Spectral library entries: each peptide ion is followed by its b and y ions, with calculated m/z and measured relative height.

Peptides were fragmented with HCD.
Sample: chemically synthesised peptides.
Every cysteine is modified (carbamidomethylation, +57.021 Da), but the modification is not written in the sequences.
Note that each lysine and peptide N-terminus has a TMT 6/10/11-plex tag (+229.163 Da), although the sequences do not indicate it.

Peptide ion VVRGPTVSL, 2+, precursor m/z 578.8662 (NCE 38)
132.102, 0.31 y1
219.134, 1.00 y2
318.202, 0.06 y3
321.218, 0.22 b4++
329.239, 0.45 b1
420.269, 0.53 b6++
428.307, 0.31 b2
469.803, 0.60 b7++
513.319, 0.80 b8++
516.303, 0.08 y5
573.324, 0.07 y6
584.408, 0.23 b3
641.430, 0.05 b4
729.425, 0.12 y7
828.494, 0.40 y8
839.530, 0.12 b6
938.598, 0.11 b7

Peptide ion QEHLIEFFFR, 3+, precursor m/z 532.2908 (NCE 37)
120.081, 0.12 imm F
175.119, 0.18 y1
312.669, 1.00 b3++
322.187, 0.06 y2
358.229, 0.15 b1
369.211, 0.23 b4++
425.753, 0.04 b5++
469.256, 0.09 y3
486.271, 0.03 y7++
487.271, 0.71 b2
490.274, 0.08 b6++
563.808, 0.02 b7++
616.324, 0.32 y4
624.330, 0.80 b3
737.414, 0.08 b4
745.367, 0.58 y5
858.451, 0.55 y6
971.535, 0.15 y7

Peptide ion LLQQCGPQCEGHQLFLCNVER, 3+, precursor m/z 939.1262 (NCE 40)
175.119, 0.65 y1
304.162, 0.10 y2
343.254, 1.00 b1
403.230, 0.08 y3
456.338, 0.90 b2
517.273, 0.16 y4
584.397, 0.86 b3
677.304, 0.28 y5
712.456, 0.56 b4
790.388, 0.24 y6
819.390, 0.03 b12++
872.486, 0.35 b5
883.419, 0.04 b13++
929.508, 0.53 b6
937.456, 0.43 y7
1050.540, 0.41 y8
1154.619, 0.09 b8
1178.599, 0.37 y9
1314.650, 0.04 b9
1315.658, 0.08 y10
1372.679, 0.14 y11
1443.692, 0.06 b10
1500.714, 0.08 b11
1501.722, 0.14 y12